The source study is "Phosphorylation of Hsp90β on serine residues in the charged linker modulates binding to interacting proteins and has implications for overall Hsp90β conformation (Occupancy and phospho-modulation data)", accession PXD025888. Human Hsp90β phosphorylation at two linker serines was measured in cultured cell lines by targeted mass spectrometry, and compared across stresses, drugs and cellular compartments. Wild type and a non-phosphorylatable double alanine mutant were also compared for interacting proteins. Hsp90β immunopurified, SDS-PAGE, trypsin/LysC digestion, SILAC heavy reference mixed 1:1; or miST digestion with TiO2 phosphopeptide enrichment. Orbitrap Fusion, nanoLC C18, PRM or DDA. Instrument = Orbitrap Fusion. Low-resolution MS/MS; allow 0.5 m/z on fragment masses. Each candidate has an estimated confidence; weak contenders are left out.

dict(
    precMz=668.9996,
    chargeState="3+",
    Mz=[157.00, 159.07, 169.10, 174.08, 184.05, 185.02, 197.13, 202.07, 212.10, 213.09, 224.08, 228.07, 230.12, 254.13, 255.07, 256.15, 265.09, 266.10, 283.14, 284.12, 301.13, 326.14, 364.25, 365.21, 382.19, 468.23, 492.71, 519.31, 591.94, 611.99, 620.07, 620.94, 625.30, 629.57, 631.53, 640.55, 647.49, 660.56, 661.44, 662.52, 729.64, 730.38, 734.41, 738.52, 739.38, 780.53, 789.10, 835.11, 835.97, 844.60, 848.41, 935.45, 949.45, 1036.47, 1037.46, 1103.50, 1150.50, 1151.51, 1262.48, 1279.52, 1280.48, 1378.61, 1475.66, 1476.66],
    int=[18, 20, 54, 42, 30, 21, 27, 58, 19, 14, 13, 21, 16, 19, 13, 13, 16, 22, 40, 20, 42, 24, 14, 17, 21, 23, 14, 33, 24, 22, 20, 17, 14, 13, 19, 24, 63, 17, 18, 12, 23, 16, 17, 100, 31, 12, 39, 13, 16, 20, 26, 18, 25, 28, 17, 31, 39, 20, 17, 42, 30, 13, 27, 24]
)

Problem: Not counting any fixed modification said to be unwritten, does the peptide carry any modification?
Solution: Yes, the peptide is modified: a heavy SILAC label on K18.

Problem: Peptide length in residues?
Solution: Residues: 18.

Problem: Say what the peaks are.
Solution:
y13^2: 738.52
y5: 647.49
b2: 202.07
a2: 174.08
b3: 301.13
y11: 1279.52
b3-H2O: 283.14
y14^2: 789.10
y10: 1150.50
y4: 519.31
y11 iso1: 1280.48
b2-H2O: 184.05
y9: 1036.47
y13: 1475.66
y7: 848.41
y8: 949.45
y11^2: 640.55
y13 iso1: 1476.66
y3: 382.19
y10 iso1: 1151.51
y2: 254.13
y6: 734.41
y9 iso1: 1037.46
y3-NH3: 365.21
y3-H2O: 364.25
y13^3: 492.71
y12: 1378.61

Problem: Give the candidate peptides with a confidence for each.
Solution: NSVQTPVENSTNSQHQVK(+8.01)
Certainty: 0.99
Alternative assignments: none

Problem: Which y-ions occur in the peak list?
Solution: y2, y3, y4, y5, y6, y7, y8, y9, y10, y11, y12, y13 and y14.

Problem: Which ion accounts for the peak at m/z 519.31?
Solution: m/z 519.31 is y4: the last 4 residues (HQVK), charge 1+.

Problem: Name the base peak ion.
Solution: It is y13^2 at m/z 738.52: the last 13 residues (PVENSTNSQHQVK), charge 2+.